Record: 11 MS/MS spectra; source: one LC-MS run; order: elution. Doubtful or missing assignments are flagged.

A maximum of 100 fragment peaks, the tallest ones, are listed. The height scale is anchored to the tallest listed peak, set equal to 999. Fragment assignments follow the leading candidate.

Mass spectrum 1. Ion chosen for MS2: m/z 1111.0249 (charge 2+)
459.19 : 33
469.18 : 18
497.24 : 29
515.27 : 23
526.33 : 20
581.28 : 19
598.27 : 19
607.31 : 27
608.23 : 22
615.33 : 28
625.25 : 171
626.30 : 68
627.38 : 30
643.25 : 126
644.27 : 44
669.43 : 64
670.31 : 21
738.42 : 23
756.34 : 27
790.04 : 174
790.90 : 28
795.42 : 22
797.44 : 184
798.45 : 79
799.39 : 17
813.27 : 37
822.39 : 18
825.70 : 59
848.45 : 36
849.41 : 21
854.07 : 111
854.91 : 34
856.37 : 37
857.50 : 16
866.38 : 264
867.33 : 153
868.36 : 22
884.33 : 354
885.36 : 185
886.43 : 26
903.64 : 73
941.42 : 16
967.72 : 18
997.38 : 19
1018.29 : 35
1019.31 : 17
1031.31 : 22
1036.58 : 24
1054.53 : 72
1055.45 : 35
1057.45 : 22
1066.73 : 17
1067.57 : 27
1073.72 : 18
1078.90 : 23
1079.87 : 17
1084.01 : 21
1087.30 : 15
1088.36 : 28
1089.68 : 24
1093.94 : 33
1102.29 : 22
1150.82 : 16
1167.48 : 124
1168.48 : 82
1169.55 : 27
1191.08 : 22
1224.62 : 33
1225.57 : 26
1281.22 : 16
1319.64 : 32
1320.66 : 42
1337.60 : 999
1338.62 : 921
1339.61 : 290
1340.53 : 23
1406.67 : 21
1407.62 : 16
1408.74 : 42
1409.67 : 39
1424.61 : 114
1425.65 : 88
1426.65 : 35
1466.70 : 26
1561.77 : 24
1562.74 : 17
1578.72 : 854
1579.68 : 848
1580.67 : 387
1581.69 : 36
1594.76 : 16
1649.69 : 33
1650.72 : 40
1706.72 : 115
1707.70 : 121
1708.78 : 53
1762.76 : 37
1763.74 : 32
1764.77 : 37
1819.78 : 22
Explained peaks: -
Match: unidentified

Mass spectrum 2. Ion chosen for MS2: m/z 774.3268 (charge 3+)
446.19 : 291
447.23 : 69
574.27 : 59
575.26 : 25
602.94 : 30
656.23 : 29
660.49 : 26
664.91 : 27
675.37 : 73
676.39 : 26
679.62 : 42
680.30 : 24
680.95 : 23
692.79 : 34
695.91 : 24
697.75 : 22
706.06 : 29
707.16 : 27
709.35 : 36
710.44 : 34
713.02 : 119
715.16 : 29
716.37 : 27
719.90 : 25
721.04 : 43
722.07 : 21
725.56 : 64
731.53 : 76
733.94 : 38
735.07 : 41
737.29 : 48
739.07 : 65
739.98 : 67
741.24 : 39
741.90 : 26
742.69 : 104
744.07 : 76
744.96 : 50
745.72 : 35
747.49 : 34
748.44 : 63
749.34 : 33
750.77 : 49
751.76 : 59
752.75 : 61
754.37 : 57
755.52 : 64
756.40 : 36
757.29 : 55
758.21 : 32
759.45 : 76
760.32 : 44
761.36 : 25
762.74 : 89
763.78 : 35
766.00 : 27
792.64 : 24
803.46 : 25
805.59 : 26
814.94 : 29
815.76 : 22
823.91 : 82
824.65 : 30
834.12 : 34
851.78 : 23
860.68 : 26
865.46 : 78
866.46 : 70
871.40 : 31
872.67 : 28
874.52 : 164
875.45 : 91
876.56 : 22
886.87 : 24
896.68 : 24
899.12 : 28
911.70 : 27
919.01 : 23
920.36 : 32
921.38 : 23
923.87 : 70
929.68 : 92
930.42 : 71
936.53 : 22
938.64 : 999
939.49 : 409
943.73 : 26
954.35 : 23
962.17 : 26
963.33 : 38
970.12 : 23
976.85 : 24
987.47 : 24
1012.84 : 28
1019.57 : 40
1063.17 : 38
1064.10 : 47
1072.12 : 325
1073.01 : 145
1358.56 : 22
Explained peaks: 938.64 = b16^2; 1072.12 = b19^2; 446.19 = y4; 874.52 = b15^2; 929.68 = b16-18^2; 823.91 = b14^2; 675.37 = y6; 447.23 = y4+i; 574.27 = y5; 871.40 = b8; 676.39 = y6+i; 575.26 = y5+i; 803.46 = y7; 1358.56 = b12
Match: RPDGEGC[Carbamidomethyl]VDENEC[Carbamidomethyl]QTKPGIC[Carbamidomethyl]
Chance of being right: 0.85
Theoretical neutral mass: 2319.9518 Da; Mass error: +2.9 ppm; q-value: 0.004; Taxon: Homo sapiens; Cleavage: one end was not made by the enzyme

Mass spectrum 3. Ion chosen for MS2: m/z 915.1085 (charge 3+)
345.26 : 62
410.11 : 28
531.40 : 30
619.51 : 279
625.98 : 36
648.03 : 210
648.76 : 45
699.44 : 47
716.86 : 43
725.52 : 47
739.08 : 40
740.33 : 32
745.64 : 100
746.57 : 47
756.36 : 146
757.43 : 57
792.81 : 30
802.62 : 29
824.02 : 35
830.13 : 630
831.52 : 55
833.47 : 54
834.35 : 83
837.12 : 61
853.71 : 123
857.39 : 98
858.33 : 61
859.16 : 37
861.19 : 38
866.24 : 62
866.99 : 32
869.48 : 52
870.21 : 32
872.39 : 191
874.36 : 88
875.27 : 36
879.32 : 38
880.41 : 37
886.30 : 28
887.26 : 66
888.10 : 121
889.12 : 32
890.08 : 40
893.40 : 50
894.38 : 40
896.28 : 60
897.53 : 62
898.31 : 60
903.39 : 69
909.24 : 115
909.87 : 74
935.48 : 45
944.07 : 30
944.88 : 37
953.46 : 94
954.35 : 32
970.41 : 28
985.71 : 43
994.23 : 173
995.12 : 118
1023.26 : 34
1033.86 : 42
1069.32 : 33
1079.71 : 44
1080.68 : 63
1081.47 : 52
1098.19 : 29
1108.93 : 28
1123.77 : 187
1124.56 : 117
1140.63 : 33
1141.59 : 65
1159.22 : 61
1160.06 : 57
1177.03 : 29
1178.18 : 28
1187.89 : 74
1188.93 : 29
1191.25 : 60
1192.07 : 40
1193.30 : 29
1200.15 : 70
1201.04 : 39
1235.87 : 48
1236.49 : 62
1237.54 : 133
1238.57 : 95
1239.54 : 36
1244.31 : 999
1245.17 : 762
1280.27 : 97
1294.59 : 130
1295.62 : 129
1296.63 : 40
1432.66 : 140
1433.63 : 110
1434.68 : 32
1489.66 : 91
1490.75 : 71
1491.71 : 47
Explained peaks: 1244.31 = y27^2; 830.13 = y27^3; 619.51 = y13^2; 648.03 = y14^2; 872.39 = y29^3; 1123.77 = y24^2; 994.23 = y21^2; 756.36 = y8; 1432.66 = b16-17; 1237.54 = y13; 1294.59 = y14; 1295.62 = y14+i; 853.71 = y28^3; 909.24 = precursor-18^3; 1433.63 = b16-17+i; 745.64 = y16^2 or b17-17^2; 857.39 = y9; 1238.57 = y13+i; 953.46 = y10-17 or b11-17; 1489.66 = b17-17; 1200.15 = b27^2; 345.26 = y3; 1159.22 = y25^2; 858.33 = y9+i; 699.44 = y7; 1140.63 = y12; 944.07 = b21^2
Match: QGAP[Oxidation]GASGDRGP[Oxidation]P[Oxidation]GPVGPP[Oxidation]GLTGPAGEP[Oxidation]GR
Chance of being right: 0.65
Other contenders: QGAP[Oxidation]GASGDRGP[Oxidation]P[Oxidation]GPVGP[Oxidation]PGLTGPAGEP[Oxidation]GR [0.05]

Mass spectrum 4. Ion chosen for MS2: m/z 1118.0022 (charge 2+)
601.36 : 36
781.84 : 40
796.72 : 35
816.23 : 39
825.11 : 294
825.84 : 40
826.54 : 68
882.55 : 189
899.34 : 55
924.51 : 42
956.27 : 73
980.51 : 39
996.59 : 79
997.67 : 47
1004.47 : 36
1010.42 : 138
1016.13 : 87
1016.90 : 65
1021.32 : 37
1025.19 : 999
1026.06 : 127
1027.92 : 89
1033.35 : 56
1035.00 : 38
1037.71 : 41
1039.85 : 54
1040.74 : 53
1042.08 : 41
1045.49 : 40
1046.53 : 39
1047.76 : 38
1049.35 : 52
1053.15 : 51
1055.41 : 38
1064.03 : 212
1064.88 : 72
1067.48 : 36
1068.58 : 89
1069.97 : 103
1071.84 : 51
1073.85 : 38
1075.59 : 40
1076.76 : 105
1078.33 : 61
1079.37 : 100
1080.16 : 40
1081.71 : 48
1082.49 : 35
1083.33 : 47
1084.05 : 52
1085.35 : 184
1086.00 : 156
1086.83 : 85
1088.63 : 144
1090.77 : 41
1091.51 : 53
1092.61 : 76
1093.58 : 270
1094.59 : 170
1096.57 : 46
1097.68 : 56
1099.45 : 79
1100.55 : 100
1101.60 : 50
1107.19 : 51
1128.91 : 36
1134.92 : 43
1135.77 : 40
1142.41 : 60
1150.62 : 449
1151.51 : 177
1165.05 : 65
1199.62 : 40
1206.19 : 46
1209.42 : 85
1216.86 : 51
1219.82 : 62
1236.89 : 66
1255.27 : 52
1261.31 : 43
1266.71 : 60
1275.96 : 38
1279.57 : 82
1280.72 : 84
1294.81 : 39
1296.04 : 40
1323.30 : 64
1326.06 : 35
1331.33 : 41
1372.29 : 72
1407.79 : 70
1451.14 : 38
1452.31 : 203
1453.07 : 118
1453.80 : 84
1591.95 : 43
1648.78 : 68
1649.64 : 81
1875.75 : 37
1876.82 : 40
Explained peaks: 1025.19 = y22^2; 1150.62 = y12; 825.11 = y18^2; 1093.58 = y11; 882.55 = y19^2; 1085.35 = b12; 1151.51 = y12+i; 1094.59 = y11+i; 1016.13 = y22-18^2; 1279.57 = y13; 1649.64 = y18+i; 996.59 = y10; 956.27 = b11; 1407.79 = y15; 826.54 = y8; 1648.78 = y18; 1142.41 = b13; 997.67 = y10+i; 1876.82 = b21+i; 1075.59 = y11-18; 1875.75 = b21; 601.36 = y6; 1067.48 = b12-18
Match: GEP[Oxidation]GDDGPSGAEGPP[Oxidation]GPQGLAGQR
Chance of being right: 0.65
Other contenders: GEP[Oxidation]GDDGPSGAEGP[Oxidation]PGPQGLAGQR [0.05]

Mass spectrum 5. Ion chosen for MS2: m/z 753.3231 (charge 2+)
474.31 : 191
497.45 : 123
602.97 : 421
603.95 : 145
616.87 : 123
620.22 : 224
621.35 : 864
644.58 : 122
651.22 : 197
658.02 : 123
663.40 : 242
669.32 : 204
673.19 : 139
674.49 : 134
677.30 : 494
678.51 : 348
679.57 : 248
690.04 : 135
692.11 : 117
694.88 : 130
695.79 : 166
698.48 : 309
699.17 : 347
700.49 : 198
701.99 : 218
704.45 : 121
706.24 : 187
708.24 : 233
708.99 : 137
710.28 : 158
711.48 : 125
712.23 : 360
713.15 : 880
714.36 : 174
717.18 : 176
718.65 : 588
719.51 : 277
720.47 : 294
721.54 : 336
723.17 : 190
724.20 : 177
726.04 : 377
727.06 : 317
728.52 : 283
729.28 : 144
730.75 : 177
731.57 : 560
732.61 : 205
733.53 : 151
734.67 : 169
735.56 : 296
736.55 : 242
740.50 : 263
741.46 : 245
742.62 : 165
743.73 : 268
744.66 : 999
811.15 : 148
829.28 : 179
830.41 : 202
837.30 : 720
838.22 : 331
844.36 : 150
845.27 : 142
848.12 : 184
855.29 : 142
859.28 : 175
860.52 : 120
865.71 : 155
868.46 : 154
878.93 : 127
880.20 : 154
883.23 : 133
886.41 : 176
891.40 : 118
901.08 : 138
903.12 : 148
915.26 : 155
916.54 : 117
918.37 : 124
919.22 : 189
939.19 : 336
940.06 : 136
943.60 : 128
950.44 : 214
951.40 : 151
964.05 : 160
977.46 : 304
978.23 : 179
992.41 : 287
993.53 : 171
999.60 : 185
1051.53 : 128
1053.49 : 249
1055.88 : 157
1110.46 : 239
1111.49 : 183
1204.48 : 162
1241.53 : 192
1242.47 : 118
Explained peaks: 744.66 = precursor-18^2; 621.35 = y10^2; 837.30 = y7; 677.30 = y6; 838.22 = y7+i; 1110.46 = y9; 620.22 = y5; 950.44 = y8; 669.32 = b5; 651.22 = b5-18; 1241.53 = y10; 1111.49 = y9+i; 829.28 = b6; 886.41 = b7; 951.40 = y8+i; 1242.47 = y10+i
Match: TYMC[Carbamidomethyl]IC[Carbamidomethyl]GPGYQR
Chance of being right: 0.99
Theoretical neutral mass: 1504.6261 Da; Mass error: +3.7 ppm; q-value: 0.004; Taxon: Homo sapiens; Cleavage: one end was not made by the enzyme

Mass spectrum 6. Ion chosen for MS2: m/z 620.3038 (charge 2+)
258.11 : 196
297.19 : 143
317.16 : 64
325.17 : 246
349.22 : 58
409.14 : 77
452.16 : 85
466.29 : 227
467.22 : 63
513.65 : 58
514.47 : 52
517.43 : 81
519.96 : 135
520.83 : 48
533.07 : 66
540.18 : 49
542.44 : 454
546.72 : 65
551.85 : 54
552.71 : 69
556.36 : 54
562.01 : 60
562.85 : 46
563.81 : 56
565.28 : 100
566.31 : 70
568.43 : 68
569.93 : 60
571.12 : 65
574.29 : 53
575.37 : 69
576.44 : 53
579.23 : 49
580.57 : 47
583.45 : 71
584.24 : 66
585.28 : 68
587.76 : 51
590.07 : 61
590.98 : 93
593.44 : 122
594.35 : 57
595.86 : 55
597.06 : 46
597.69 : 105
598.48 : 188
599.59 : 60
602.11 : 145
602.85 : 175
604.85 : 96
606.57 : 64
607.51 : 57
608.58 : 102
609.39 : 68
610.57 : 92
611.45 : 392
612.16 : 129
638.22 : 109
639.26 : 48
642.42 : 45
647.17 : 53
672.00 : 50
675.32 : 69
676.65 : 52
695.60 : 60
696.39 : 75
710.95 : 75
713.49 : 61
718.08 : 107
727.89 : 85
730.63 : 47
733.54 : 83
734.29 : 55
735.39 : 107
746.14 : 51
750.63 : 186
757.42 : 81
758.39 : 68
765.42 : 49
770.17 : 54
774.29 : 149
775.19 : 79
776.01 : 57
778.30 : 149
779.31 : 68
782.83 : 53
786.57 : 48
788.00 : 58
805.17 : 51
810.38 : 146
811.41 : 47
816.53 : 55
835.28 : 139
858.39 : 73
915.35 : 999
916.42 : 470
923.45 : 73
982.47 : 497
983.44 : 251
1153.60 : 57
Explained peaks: 542.44 = y9^2; 611.45 = precursor-18^2; 466.29 = y4; 774.29 = b7; 810.38 = y7; 565.28 = y5; 757.42 = b7-17; 775.19 = b7+i; 409.14 = y3; 696.39 = y6; 923.45 = y8; 675.32 = b6; 317.16 = b3; 467.22 = y4+i; 811.41 = y7+i
Match: GVC[Carbamidomethyl]INMVGSFR
Chance of being right: 0.90
Theoretical neutral mass: 1238.5900 Da; Mass error: +2.5 ppm; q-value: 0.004; Taxon: Homo sapiens; Cleavage: one end was not made by the enzyme

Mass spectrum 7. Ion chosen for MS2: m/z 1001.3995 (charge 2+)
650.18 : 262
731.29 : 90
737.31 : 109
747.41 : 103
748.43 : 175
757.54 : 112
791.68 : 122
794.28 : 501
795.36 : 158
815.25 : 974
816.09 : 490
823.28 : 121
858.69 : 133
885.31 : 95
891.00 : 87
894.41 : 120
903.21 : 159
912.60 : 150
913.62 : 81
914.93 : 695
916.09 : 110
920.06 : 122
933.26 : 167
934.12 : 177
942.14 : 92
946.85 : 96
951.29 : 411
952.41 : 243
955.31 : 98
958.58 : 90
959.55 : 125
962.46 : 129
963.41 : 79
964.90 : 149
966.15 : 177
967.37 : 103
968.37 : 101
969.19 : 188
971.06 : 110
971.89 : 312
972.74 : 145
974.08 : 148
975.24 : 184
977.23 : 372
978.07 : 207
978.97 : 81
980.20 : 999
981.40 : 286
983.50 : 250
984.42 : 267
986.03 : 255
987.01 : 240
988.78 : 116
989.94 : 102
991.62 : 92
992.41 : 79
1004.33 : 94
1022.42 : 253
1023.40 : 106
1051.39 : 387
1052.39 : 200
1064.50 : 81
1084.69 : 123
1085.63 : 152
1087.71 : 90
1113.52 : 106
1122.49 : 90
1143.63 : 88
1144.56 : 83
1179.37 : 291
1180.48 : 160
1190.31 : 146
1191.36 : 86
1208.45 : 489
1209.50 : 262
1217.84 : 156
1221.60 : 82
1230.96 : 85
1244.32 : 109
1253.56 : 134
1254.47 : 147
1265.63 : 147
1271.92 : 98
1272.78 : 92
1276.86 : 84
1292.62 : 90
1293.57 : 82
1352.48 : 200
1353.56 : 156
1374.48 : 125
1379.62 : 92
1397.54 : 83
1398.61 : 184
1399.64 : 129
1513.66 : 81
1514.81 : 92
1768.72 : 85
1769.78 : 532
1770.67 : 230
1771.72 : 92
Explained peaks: 980.20 = y8; 794.28 = y7; 1208.45 = b11; 951.29 = b9; 1051.39 = y9; 1179.37 = y11; 981.40 = y8+i; 1209.50 = b11+i; 650.18 = y5; 1022.42 = b10; 952.41 = b9+i; 1352.48 = b13; 1052.39 = y9+i; 933.26 = b9-18; 1180.48 = y11+i; 795.36 = y7+i; 1353.56 = b13+i; 823.28 = b7; 737.31 = y6; 1023.40 = b10+i; 1004.33 = b10-18; 1379.62 = y13; 1292.62 = y12; 1122.49 = y10; 1293.57 = y12+i
Match: SQC[Carbamidomethyl]C[Carbamidomethyl]SSLGAAWGSPC[Carbamidomethyl]TLC[Carbamidomethyl]
Chance of being right: 0.99
Theoretical neutral mass: 2000.7849 Da; Mass error: -0.2 ppm; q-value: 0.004; Taxon: Homo sapiens; Cleavage: one end was not made by the enzyme

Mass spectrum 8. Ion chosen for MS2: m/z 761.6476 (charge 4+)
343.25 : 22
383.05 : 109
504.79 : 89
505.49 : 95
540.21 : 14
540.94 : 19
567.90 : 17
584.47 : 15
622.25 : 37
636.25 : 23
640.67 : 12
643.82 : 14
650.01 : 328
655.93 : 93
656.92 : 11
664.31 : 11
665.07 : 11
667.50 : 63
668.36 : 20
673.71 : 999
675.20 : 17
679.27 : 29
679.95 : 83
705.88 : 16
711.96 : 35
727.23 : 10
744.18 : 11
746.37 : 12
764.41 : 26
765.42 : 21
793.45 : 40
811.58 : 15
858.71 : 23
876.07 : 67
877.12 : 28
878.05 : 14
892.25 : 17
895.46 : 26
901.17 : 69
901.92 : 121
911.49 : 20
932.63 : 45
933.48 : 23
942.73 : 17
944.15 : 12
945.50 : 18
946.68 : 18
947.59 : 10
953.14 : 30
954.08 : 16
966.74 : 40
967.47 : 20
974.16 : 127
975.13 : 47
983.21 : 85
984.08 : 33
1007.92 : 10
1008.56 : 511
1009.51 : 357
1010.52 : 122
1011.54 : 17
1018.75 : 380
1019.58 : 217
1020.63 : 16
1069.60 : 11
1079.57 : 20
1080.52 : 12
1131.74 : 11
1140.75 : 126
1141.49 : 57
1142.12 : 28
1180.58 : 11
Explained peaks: 1008.56 = y10; 1018.75 = b20^2; 1009.51 = y10+i; 974.16 = b19-18^2; 1140.75 = b22^2; 383.05 = y8^2; 655.93 = b19^3; 504.79 = y10^2; 983.21 = b19^2; 876.07 = b17^2; 667.50 = y7; 932.63 = b18^2; 764.41 = y8; 343.25 = y3; 1079.57 = y11; 668.36 = y7+i; 1080.52 = y11+i
Match: KGKN[Deamidated]GGPAYEMPAFTAELTAPFPPVGAPVK
Chance of being right: 0.80

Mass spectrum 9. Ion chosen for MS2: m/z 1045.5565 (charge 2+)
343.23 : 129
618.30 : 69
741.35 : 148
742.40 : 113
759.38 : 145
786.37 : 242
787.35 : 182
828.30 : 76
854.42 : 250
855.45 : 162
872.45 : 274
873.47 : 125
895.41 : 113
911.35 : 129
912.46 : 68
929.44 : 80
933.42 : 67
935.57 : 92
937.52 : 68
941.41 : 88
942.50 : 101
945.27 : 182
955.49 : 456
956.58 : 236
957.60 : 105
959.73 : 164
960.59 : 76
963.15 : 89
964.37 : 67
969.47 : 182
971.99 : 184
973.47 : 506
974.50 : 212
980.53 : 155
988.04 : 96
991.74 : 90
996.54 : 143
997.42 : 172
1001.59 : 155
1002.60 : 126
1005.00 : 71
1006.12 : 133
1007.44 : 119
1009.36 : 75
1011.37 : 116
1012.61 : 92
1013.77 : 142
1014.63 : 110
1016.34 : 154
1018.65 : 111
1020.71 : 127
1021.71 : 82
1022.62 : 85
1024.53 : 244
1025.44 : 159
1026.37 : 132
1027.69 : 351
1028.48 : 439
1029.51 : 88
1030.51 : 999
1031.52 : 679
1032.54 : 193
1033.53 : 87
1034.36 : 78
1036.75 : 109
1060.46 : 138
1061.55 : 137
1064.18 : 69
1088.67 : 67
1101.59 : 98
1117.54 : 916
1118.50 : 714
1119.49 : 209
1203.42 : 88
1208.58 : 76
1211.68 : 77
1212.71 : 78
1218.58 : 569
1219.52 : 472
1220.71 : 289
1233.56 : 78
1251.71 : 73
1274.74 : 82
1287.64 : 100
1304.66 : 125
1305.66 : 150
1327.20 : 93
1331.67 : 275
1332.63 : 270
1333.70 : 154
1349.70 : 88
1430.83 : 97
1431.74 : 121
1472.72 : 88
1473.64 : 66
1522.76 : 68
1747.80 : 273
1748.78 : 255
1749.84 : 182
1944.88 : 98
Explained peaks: 1030.51 = y10; 1117.54 = y11; 1118.50 = y11+i; 1031.52 = y10+i; 1218.58 = y12; 973.47 = b10; 1219.52 = y12+i; 955.49 = b10-18; 1331.67 = y13; 872.45 = b9; 1747.80 = b18; 1332.63 = y13+i; 1748.78 = b18+i; 854.42 = b9-18; 786.37 = y8; 956.58 = b10-18+i; 974.50 = b10+i; 959.73 = y19^2; 855.45 = b9-18+i; 741.35 = b8-18; 759.38 = b8; 1060.46 = b11; 343.23 = y3; 873.47 = b9+i; 1304.66 = b13; 1036.75 = precursor-18^2; 1430.83 = y14; 1472.72 = b15; 618.30 = y6; 933.42 = y9; 1473.64 = b15+i
Match: ATPAFTAVLTSPFPASGMPVK
Chance of being right: 0.99
Theoretical neutral mass: 2089.0918 Da; Mass error: +3.2 ppm; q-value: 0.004; Taxon: Homo sapiens; Cleavage: one end was not made by the enzyme

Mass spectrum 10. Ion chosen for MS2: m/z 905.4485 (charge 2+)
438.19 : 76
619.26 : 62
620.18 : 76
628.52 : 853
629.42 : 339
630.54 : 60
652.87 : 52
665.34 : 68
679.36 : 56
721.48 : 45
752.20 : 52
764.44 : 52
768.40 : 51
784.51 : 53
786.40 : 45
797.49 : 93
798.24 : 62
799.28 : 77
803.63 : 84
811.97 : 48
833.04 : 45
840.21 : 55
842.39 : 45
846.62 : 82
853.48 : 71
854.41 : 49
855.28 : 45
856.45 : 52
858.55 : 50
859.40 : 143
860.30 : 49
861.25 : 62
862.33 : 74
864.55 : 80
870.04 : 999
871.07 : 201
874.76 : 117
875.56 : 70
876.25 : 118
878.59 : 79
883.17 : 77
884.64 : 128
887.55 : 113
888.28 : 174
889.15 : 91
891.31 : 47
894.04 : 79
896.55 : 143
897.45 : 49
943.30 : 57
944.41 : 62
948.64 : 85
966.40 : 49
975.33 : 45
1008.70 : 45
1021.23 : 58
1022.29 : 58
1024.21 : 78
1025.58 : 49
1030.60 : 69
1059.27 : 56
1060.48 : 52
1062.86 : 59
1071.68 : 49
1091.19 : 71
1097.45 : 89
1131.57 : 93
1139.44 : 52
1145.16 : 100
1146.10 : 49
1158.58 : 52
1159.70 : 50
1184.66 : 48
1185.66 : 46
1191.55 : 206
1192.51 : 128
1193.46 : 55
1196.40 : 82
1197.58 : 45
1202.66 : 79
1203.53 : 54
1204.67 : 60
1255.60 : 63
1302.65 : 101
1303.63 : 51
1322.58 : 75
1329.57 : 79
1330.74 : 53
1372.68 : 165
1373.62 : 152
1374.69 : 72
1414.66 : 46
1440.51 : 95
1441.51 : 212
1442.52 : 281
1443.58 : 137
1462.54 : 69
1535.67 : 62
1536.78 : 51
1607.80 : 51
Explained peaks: 1191.55 = y12; 1372.68 = b13; 1373.62 = b13+i; 896.55 = precursor-18^2; 1192.51 = y12+i; 1131.57 = b10; 803.63 = b7; 1202.66 = b11; 438.19 = y4; 1322.58 = y13; 1535.67 = b14; 619.26 = b5; 679.36 = y7; 1203.53 = b11+i; 1536.78 = b14+i; 1184.66 = b11-18; 786.40 = b7-17
Match: VFLQMPSEQAAGLYAGQ
Chance of being right: 0.90
Theoretical neutral mass: 1808.8767 Da; Mass error: +3.2 ppm; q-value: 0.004; Taxon: Homo sapiens; Cleavage: one end was not made by the enzyme

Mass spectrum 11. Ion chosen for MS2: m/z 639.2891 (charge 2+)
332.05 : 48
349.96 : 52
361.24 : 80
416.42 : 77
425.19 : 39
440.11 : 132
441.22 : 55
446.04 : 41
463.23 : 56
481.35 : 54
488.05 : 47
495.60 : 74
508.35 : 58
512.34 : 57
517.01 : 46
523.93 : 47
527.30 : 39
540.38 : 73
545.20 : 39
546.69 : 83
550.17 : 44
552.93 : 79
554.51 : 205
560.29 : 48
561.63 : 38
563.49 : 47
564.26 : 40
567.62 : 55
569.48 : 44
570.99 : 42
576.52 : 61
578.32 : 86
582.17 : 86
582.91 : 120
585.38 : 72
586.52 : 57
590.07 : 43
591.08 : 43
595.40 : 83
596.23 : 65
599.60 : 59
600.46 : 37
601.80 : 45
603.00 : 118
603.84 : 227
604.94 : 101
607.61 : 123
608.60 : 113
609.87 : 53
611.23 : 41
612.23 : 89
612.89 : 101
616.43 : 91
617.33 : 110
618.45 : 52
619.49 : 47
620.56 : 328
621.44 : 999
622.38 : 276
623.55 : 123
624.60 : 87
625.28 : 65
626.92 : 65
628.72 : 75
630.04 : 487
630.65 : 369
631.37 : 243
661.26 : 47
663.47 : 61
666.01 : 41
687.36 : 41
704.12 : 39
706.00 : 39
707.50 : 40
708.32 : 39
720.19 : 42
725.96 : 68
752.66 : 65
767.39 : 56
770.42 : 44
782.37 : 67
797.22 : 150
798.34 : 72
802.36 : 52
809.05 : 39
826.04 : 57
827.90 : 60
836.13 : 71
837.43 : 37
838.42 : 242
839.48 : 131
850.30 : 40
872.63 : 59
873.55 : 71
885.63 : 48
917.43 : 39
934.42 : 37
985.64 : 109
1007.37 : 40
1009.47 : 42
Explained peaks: 630.04 = precursor-18^2; 838.42 = b7; 797.22 = y6; 440.11 = y3; 839.48 = b7+i; 985.64 = b8; 578.32 = b5; 798.34 = y6+i; 463.23 = b4-18; 332.05 = b3-18; 560.29 = b5-18
Match: FTTMPFLFC[Carbamidomethyl]N
Chance of being right: 0.45

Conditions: The sample is from Homo sapiens. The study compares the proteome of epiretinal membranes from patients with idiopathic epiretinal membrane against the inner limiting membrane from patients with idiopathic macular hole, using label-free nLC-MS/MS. Experimental condition: material: epiretinal membrane; clinical group: idiopathic epiretinal membrane. The proteins underwent trypsin digestion. The fragmentation method was CID, and the measurements were made on Orbitrap Fusion. Expect fragment mass errors of up to 0.5 m/z.